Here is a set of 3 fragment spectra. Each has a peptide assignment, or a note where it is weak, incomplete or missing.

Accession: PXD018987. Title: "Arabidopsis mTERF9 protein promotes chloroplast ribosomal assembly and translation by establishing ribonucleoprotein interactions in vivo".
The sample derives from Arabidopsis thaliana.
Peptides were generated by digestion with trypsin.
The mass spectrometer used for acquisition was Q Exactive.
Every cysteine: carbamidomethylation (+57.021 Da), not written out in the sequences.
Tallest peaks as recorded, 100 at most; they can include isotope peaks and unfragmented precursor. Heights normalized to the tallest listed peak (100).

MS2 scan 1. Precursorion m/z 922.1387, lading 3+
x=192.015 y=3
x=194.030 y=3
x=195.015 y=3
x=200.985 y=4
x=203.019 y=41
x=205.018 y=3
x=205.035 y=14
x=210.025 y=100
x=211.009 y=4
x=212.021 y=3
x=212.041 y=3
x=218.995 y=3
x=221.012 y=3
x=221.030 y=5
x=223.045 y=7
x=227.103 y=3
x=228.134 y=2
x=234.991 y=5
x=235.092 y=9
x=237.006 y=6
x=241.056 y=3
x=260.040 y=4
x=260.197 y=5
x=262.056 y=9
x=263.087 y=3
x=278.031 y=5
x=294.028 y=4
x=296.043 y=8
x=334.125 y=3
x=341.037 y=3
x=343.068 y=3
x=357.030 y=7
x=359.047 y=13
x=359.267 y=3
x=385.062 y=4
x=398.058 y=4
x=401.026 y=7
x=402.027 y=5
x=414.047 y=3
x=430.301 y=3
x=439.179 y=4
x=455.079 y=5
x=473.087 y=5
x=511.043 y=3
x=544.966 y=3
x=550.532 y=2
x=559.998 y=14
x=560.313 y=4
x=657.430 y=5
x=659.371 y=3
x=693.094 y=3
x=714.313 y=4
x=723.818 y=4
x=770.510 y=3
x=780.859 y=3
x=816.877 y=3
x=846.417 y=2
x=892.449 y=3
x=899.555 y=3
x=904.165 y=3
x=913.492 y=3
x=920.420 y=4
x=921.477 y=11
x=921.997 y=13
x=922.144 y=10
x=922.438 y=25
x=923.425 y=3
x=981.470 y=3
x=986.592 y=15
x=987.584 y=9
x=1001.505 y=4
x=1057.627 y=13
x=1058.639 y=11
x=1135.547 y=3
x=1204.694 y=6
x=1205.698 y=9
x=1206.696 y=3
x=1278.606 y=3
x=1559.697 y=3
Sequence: MMAETVKEPPEDSLFASELNLAVLK with an M+2 precursor - confident, 99%
Observed mass: 2763.394 Da (M+2 peak)
Labelled peaks:
a2 235.092
y2 260.197
b2 263.087
b3 334.125
y3 359.267
y4 430.301
y6 657.430
b13-H2O++ 714.313
y7 770.510
y8 899.555
y17-NH3++ 913.492
b8 920.420
precursor+++ 921.477
y9 986.592
y10 1057.627
y10 iso1 1058.639
y11 1204.694
y11 iso1 1205.698
y11 iso2 1206.696

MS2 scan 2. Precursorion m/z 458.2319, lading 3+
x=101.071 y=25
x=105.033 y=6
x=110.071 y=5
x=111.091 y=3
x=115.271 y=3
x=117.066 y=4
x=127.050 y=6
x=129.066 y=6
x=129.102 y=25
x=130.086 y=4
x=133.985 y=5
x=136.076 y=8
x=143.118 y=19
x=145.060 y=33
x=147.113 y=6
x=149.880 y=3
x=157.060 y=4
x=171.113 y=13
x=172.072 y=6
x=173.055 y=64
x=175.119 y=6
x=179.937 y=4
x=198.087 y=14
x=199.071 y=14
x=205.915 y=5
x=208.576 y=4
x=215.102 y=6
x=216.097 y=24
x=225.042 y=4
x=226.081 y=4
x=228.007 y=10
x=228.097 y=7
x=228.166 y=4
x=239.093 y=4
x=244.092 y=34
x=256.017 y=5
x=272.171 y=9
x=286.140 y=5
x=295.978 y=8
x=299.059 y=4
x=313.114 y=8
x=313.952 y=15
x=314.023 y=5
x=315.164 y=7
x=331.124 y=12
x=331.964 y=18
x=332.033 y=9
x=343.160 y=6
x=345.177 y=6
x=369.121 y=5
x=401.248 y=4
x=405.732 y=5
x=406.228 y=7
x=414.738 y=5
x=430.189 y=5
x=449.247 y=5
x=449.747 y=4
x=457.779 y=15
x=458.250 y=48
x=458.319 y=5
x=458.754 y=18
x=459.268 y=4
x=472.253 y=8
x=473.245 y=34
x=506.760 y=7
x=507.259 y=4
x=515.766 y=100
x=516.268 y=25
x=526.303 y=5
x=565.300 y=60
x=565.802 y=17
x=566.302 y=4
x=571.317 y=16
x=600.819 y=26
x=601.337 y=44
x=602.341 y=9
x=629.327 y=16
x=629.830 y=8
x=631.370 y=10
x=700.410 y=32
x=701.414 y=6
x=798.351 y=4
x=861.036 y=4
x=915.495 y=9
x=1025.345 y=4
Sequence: N(deam)GAVDSQVKSNPR - confident, 99%
Observed mass: 1371.674 Da
Labelled peaks:
imm. Q 101.071
int. GA 129.066
int. AV-CO 143.118
a2 145.060
int. AV 171.113
b2 173.055
y1 175.119
int. VD 215.102
a3 216.097
b3-H2O 226.081
b3 244.092
y2 272.171
int. AVD 286.140
int. DSQ-H2O 313.114
a4 315.164
int. DSQ 331.124
b4 343.160
y7-H2O++ 405.732
y7-NH3++ 406.228
y7++ 414.738
int. VDSQ 430.189
y8-H2O++ 449.247
y8-H2O++ iso1 449.747
y4 473.245
y9-H2O++ 506.760
y9-H2O++ iso1 507.259
y9++ 515.766
y9++ iso1 516.268
y10++ 565.300
y10++ iso1 565.802
y10++ iso2 566.302
y11++ 600.819
y5 601.337
y5 iso1 602.341
y12++ 629.327
y12++ iso1 629.830
y6 700.410
y6 iso1 701.414
y8 915.495

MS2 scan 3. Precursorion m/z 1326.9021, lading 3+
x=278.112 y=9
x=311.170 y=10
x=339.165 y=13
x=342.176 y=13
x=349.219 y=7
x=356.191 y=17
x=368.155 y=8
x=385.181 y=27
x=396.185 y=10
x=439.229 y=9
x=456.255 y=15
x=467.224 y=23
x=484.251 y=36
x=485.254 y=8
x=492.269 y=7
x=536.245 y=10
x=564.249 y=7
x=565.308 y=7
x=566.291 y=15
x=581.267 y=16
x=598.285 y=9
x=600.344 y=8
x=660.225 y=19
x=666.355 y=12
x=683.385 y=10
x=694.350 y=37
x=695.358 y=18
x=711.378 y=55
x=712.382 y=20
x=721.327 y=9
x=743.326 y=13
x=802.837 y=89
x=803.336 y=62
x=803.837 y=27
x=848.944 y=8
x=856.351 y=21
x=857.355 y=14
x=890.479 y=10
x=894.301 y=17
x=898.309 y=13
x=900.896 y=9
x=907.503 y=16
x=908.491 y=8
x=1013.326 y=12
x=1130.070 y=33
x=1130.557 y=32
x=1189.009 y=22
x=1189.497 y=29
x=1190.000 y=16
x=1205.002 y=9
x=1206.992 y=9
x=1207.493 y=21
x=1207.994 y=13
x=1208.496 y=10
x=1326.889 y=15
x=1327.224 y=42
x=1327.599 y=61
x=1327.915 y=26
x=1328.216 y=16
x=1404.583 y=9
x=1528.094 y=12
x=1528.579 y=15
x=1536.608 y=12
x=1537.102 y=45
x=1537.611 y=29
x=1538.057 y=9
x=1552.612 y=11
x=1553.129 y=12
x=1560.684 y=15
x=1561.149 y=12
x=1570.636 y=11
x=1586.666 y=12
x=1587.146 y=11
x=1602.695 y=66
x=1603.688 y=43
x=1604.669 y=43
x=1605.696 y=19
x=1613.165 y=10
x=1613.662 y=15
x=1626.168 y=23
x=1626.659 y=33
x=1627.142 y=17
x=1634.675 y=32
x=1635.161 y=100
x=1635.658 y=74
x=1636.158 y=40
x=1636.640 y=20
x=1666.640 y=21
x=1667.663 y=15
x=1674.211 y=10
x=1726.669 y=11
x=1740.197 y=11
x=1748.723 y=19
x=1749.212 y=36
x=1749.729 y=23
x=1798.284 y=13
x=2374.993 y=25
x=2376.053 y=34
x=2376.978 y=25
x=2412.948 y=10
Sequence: GAQQVNLPVPEGCTDPVAENFDPTARSDDGTCVYNF with a calcium ion in place of two protons (+37.947 Da); the site is not settled - possible, 40%
Observed mass: 3977.684 Da
Labelled peaks:
int. QVN 342.176
int. QQV 356.191
b4-NH3 368.155
b4 385.181
a5 456.255
b5-NH3 467.224
b5 484.251
b5 iso1 485.254
b6-NH3 581.267
b6 598.285
a7 683.385
b7-NH3 694.350
b7-NH3 iso1 695.358
b7 711.378
b7 iso1 712.382
b9-NH3 890.479
b9 907.503
y12 1404.583
y27-NH3++ 1528.094
y27++ 1536.608
b15-H2O 1586.666
y14 1602.695
y14 iso1 1603.688
b15 1604.669
y29-NH3++ 1626.168
y29-NH3++ iso1 1626.659
y29++ 1634.675
y21 2374.993
b22 2376.978